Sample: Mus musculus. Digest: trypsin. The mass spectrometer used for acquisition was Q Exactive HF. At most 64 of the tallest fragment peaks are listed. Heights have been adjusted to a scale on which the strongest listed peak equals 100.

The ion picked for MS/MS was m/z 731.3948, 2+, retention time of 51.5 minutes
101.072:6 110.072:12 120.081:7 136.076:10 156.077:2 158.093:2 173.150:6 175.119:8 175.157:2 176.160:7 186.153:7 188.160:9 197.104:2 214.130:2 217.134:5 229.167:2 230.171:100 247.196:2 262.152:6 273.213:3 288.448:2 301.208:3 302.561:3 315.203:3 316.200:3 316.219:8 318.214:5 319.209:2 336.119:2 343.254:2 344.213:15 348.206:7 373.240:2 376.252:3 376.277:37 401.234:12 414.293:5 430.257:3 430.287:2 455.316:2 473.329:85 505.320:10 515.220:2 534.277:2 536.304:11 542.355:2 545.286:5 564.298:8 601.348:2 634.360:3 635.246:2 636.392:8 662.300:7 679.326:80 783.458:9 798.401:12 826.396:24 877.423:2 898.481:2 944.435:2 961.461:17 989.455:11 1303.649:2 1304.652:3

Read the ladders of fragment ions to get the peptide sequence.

Given a precursor m/z of 731.3948 and a charge of 2+, the neutral mass equals 1460.775 Da.

The y series is read from the C-terminus and starts from water plus a proton (19.018):
y1 376.277: +357.259 = K(+229.16)
y2 473.329: +97.052 = P
y3 636.392: +163.063 = Y
y4 783.458: +147.066 = F
y5 898.481: +115.023 = D
Taking the last y ion from MH+ leaves 563.30 = an unread stretch

b ions, from the N-terminus, starting at a proton (1.007):
b1 344.213: +343.206 = N with the terminal +229.16
b2 401.234: +57.021 = G
b3 564.298: +163.064 = Y
b4 679.326: +115.028 = D
b5 826.396: +147.070 = F
b6 989.455: +163.059 = Y
MH+ - H2O - last b ion: 454.32 = a gap consistent with K(+229.16) + P

The peptide assignment is (tmt)-NGYDFYPK(tmt), for which the calculated mass is 1460.771 Da.

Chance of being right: 0.99
Peak identities:
230.171	cleaved tag
473.329	y2
679.326	b4
376.277	y1
826.396	b5
961.461	a6
344.213	b1
401.234	b2
798.401	a5
989.455	b6
536.304	a3
136.076	Y immonium
783.458	y4
564.298	b3
316.219	a1
636.392	y3
662.300	b4-NH3
120.081	F immonium
336.119	internal-GYD
373.240	a2
898.481	y5
455.316	y2-H2O